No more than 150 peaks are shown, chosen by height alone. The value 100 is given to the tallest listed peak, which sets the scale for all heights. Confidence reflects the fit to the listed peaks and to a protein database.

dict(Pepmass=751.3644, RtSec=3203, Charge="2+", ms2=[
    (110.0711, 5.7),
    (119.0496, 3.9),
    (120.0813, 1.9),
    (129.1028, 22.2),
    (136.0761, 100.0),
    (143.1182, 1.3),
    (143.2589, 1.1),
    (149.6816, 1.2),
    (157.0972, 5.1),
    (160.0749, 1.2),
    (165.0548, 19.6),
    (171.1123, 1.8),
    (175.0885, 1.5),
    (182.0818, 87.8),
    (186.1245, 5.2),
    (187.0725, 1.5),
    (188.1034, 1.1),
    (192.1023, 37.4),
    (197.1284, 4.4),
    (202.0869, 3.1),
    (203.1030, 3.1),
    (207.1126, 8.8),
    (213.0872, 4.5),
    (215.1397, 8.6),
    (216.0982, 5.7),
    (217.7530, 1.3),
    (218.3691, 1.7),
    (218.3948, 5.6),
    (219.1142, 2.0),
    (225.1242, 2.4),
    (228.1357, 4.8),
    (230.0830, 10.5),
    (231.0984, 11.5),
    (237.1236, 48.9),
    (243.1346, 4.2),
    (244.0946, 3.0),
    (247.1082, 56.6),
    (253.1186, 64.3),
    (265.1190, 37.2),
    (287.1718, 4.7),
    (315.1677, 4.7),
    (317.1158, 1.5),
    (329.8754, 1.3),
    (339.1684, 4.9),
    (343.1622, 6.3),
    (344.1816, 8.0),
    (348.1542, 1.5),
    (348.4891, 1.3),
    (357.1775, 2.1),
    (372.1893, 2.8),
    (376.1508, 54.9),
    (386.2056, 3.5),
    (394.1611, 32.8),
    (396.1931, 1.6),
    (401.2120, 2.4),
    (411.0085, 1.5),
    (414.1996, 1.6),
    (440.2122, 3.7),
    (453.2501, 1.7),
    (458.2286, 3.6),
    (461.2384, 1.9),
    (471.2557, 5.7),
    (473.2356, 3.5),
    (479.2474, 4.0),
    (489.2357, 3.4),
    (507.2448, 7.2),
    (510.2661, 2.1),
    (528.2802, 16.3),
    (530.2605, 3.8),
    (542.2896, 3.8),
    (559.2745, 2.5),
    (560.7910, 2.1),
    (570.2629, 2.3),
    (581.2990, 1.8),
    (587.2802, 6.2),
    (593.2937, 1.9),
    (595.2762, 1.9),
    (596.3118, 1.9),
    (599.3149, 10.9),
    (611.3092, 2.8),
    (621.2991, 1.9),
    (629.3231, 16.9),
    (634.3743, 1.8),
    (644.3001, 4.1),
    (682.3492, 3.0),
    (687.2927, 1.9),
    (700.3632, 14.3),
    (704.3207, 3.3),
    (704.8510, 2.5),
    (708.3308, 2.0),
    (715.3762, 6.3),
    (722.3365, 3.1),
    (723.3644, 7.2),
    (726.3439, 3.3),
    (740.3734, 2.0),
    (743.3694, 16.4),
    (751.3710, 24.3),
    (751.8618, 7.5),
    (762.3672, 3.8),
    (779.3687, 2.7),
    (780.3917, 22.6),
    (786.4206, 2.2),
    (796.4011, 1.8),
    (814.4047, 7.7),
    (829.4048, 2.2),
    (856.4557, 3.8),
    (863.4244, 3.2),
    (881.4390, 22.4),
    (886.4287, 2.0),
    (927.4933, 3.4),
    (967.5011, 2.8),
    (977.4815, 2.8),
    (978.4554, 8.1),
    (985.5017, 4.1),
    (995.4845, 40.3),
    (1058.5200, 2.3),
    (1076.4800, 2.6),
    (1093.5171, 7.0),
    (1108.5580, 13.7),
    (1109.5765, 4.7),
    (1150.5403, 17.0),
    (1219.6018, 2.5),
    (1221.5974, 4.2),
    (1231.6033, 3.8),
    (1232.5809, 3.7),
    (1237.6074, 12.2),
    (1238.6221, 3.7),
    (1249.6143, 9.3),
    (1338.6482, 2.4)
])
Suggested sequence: YTELNTGKGEGVAY (99%)
Modified residues: none; Precursor mass error: +3.1 ppm; Bonds covered: 12 of 13; Observed mass: 1500.714 Da
Fragment ions: 129.1028 GV-CO internal, 136.0761 Y immonium, 143.1182 VA-CO internal, 157.0972 GV internal, 171.1123 VA internal, 182.0818 y1+, 186.1245 GK internal, 187.0725 GE internal, 188.1034 NT-CO internal, 203.1030 TE-CO internal, 213.0872 TE-H2O internal, 215.1397 EL-CO internal, 216.0982 NT internal, 225.1242 EL-H2O internal, 228.1357 LN internal, 231.0984 TE internal, 237.1236 a2+, 243.1346 EL internal, 244.0946 GEG internal, 247.1082 b2-H2O+, 253.1186 y2+, 265.1190 b2+, 287.1718 TGK internal, 315.1677 KGE internal, 339.1684 ELN-H2O internal, 343.1622 GEGV internal, 344.1816 TEL internal, 357.1775 ELN internal, 372.1893 GKGE internal, 376.1508 b3-H2O+, 386.2056 LNTG internal, 394.1611 b3+, 401.2120 NTGK internal, 458.2286 TELN internal, 479.2474 a4+, 489.2357 b4-H2O+, 507.2448 b4+, 595.2762 y6+, 704.3207 b6-H2O+, 722.3365 b6+, 723.3644 y7+, 780.3917 y8+, 863.4244 y9-H2O+, 881.4390 y9+, 978.4554 y10-NH3+, 995.4845 y10+, 1076.4800 b10-NH3+, 1093.5171 b10+, 1108.5580 y11+, 1150.5403 b11+, 1219.6018 y12-H2O+, 1231.6033 b12-H2O+, 1232.5809 b12-NH3+, 1237.6074 y12+, 1249.6143 b12+, 1338.6482 y13+

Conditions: The sample was prepared from Homo sapiens. Take into account that no protease digestion was applied to these peptides. The data come from orbitrap.